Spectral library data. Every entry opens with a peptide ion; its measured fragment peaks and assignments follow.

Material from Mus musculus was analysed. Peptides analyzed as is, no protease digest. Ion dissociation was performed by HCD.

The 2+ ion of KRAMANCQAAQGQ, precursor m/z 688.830
112.051 8
129.066 7 y1-H2O
129.103 23
130.050 41 y1-NH3
143.082 8 internal AA
145.061 9
147.077 74 y1
168.077 9
169.061 11
170.045 22
183.077 8
184.074 100
186.088 16 y2-H2O
187.072 39 y2-NH3
200.103 29 internal QA
204.098 80 y2
232.075 9 internal CQ
251.070 10
257.125 8 internal AQG
271.140 9 internal QAA
285.204 8 b2
297.120 13
298.104 8
299.103 8
314.146 49 y3-H2O
315.130 37 y3-NH3
332.157 33 y3
368.157 18
386.167 11 y4-NH3
403.194 17 y4
420.123 8
427.734 14
443.705 11 b8-NH3++
452.218 14 b8++
465.227 8
473.740 11
479.224 17 b9-NH3++
487.282 11 b4
487.737 39 b9++
509.258 12
514.742 13 b10-NH3++
523.256 35 b10++
531.769 34
542.194 17
551.766 11
558.319 12 b5
578.771 21 b11-NH3++
587.285 61 b11++
607.282 8 b12-NH3++
615.796 28 b12++
671.236 10
671.806 8
672.362 18 b6
679.825 18 precursor-H2O++
680.317 42 precursor-NH3++
903.430 30 b8
946.472 24 a9
974.467 47 b9
1017.509 31 a10
1028.477 7 b10-NH3
1045.505 79 b10
1145.568 10 a11
1173.563 35 b11
1230.585 23 b12
Est. probability: 0.99

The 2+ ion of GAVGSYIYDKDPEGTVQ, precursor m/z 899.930
110.072 7
120.081 12
129.066 6 b2
129.103 17
130.050 31 y1-NH3
136.062 8
136.076 17 imm(Y)
145.061 19
147.077 58 y1
147.113 8
151.112 7
156.077 14
162.022 14
177.033 9
179.049 59
183.113 7
184.074 28
184.170 7
201.124 6
209.154 6
226.119 6 internal VGS-H2O
227.103 7
228.135 9 b3
229.119 6 y2-NH3
230.114 7
231.139 6
233.060 15
240.098 9
240.135 6
244.130 7 internal VGS
246.145 39 y2
246.182 6
249.149 10
268.166 6
273.120 7
274.104 7
284.125 7 internal PEG
285.156 6 b4
288.135 6
290.114 8 internal GSY-H2O
308.092 100
308.125 6 internal GSY
329.145 6
337.159 9
354.178 7 b5-H2O
355.170 15
372.188 6 b5
438.138 6
484.213 7
502.223 6
517.242 15 b6-H2O
520.278 7 internal IYDK
535.252 7 b6
630.307 14 y6
648.336 7 b7
724.401 10
724.902 11
747.361 37
873.433 6 y8
888.376 6
988.459 11 y9
1151.525 19 y10
1169.550 10 b11
1264.611 9 y11
Est. probability: 0.99

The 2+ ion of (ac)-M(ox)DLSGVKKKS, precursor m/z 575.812
102.055 18
109.065 11
110.072 13
115.076 13
123.081 19
125.060 10
129.102 100
130.050 9
136.076 25
137.071 9
137.096 9
139.075 13
142.027 13
145.061 23
147.076 10
148.060 13
151.075 8
166.053 9
167.070 9
169.086 21
171.065 9
183.102 10
185.081 15
186.128 12
190.053 96 b1
197.129 12
199.097 15
201.123 20
215.139 21
217.082 16
222.149 17
234.145 27 y2
240.159 25
241.082 14 b2-CH4SO
245.077 9
257.197 20
283.165 10
287.114 10
305.080 63 b2
362.240 13 y3
390.169 10 a3
418.165 14 b3
423.774 16 y8++
463.753 9
464.004 10
481.288 17 y9++
490.335 12 y4
491.290 28
500.319 10
510.923 9
517.792 15
523.289 36 b9++
534.807 9
537.598 27
537.932 23
543.274 66
543.608 46
543.812 93 precursor-CH4SO++
543.942 19
566.806 11 precursor-H2O++
628.414 11 y6-H2O
646.425 16 y6
733.457 42 y7
961.567 29 y9
Est. probability: 0.99

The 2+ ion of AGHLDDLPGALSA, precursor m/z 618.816
110.072 10 imm(H)
117.055 4
120.081 4
130.050 6
131.071 5
131.082 4
133.086 72
145.061 10
155.082 13 internal PG
159.077 11 y2-H2O
162.022 12
172.108 6
173.129 8 internal LS-CO
177.033 6
177.087 100 y2
177.112 19
179.049 40
183.113 4 internal LS-H2O
184.074 9
184.170 8
201.124 29 internal LS
205.107 11
207.138 4
226.119 24 internal PGA
233.059 11
233.154 4
257.186 16
266.125 17 b3
272.161 10 y3-H2O
275.165 4
290.171 9 y3
293.175 5
294.153 7
308.092 40
311.143 4
311.208 9
312.127 8
339.203 10 internal LPGA
379.210 8 b4
382.173 4
410.204 4 b8++
417.691 26
426.235 8 internal PGALS
438.715 21 b9++
460.236 12
474.233 26 b10++
489.148 5
494.237 6 b5
497.273 5 y6-H2O
515.283 17 y6
517.750 4
591.253 11 b6-H2O
609.264 19 b6
676.342 4
694.353 12 a7
704.337 10 b7-H2O
722.348 64 b7
748.363 6
834.375 7
876.422 24 b9
919.465 7 a10
929.449 5 b10-H2O
947.460 64 b10
1060.544 12 b11
Est. probability: 0.99

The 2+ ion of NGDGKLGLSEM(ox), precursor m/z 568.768
101.060 6
102.056 15 imm(E)
109.065 11
110.072 23
115.076 5
116.071 13
120.081 26
123.081 10
125.060 7
127.050 7
129.103 47
130.050 10
133.061 7
136.076 13
139.076 5
142.027 8
144.077 12 a2
145.061 8
147.077 9
148.061 7
149.027 6
153.091 6
164.071 7
165.091 5
166.053 100 y1
169.086 20
172.072 24 b2
173.129 6
182.081 6
183.102 5
184.074 16
185.081 6
186.124 6
199.097 7
201.124 10
211.144 5
213.087 18
213.112 6
213.123 13
215.139 8
217.082 7
217.155 5
227.114 6
227.128 13
229.118 7
237.112 6
243.134 6
259.075 7
270.072 5 b3-NH3
277.086 27 y2-H2O
287.099 8 b3
295.096 12 y2
325.176 5
382.128 16 y3
427.196 5
454.267 7
559.761 6 precursor-H2O++
665.318 6 y6
729.353 7
755.405 6 b8
850.435 13 y8
965.461 8 y9
1022.484 5 y10
1032.468 9
Est. probability: 0.99